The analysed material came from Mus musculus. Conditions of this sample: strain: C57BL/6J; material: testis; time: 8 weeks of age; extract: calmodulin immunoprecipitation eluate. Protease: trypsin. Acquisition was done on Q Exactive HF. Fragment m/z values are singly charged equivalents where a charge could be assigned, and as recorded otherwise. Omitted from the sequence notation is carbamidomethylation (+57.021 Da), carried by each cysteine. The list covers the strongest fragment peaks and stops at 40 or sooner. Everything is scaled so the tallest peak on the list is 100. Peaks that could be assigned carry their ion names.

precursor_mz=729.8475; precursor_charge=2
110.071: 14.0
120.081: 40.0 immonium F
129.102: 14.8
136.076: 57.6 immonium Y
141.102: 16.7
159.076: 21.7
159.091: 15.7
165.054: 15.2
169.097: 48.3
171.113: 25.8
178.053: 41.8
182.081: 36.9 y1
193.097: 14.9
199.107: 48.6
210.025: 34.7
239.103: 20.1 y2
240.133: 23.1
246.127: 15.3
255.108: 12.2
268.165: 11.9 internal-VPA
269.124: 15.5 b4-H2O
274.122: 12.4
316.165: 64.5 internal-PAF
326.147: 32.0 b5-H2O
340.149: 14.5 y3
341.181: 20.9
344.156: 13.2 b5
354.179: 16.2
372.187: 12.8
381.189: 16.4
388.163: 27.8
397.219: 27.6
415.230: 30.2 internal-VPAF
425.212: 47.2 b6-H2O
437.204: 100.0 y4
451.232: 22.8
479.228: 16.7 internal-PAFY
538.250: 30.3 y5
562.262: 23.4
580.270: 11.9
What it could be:
1) AGGTGVPAFYTPTGY (90%)
Modified residues: none | Elemental formula: C68H95N15O21 | Theoretical neutral mass: 1457.6827 Da | Share of listed intensity explained: 49% | Bond coverage: 6 of 14 | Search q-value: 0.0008 | Protein match: Succinyl-CoA:3-ketoacid coenzyme A transferase 2A, mitochondrial (Oxct2a, Q9JJN4) | Residues: 147-161 | Precursor neutral mass: 1457.680 Da | Residues the ladder does not order: A1-G5, V6-Y10